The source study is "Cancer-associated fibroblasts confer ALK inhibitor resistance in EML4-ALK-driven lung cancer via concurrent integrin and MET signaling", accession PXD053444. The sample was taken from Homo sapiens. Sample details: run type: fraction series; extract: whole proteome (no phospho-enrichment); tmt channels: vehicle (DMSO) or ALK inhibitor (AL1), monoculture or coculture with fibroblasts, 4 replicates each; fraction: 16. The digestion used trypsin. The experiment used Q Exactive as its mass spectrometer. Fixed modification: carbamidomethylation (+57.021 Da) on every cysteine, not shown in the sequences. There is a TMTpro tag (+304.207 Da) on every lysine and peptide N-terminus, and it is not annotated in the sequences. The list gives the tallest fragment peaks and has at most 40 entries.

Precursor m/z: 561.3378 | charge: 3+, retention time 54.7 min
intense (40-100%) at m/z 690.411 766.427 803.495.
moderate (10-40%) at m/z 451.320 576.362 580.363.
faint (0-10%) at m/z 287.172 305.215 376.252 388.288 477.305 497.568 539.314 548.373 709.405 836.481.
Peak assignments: 305.22 intact tag; 376.25 b1; 451.32 y1; 548.37 a3; 576.36 b3; 580.36 y2; 690.41 b4; 709.41 y3; 766.43 y4; 803.50 b5
Rank 1: ATVNLLGEEK
Certainty: very high, 99%
Molecular formula: C62[13C]14H130N14[15N]4O23 | Theoretical neutral mass: 1680.9907 Da | Source protein: Receptor expression-enhancing protein 5 (REEP5, Q00765) | Protein positions: 177-186 | Organism: Homo sapiens | Precursor neutral mass: 1680.992 Da | Order taken from the database: T2-V3